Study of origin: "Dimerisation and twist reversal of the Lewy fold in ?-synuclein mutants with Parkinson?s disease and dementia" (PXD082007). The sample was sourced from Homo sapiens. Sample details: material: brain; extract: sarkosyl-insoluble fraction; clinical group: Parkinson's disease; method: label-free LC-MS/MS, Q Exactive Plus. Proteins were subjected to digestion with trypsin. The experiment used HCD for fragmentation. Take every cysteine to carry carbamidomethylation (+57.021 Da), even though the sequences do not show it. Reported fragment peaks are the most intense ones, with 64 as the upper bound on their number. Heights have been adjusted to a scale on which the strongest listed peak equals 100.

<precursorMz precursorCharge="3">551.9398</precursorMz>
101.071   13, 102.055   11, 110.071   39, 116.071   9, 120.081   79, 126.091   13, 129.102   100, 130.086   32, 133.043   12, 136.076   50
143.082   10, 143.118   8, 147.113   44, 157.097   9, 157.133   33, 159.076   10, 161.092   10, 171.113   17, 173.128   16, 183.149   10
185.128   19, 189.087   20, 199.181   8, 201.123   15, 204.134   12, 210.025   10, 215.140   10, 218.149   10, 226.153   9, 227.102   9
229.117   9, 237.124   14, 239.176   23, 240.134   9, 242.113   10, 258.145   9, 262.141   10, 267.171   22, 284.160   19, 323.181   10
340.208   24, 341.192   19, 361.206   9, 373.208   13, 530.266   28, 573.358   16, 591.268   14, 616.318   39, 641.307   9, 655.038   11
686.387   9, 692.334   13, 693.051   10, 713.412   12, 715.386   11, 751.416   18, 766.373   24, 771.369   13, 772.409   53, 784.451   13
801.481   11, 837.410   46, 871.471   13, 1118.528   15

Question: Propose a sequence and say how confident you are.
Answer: LGTTYSCVGVFQHGK, 99%

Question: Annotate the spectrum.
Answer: 101.071 Imm-Q, 110.071 Imm-H, 120.081 Imm-F, 129.102 y1-H2O, 130.086 y1-NH3, 133.043 Imm-C(cam), 136.076 Imm-Y, 143.118 a2, 147.113 y1, 171.113 b2, 204.134 y2, 323.181 y3-H2O, 341.192 y3, 373.208 b4, 616.318 y5, 641.307 y11^2+, 715.386 y6, 772.409 y7, 871.471 y8, 1118.528 y10

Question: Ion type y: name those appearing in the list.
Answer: y1, y2, y3, y5, y6, y7, y8, y10 and y11.

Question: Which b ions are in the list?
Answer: b2 and b4.

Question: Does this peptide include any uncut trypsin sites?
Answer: Count: 0.

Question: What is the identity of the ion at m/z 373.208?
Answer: The peak at m/z 373.208 is the ion b4, which here means the first 4 residues (LGTT), charge 1+.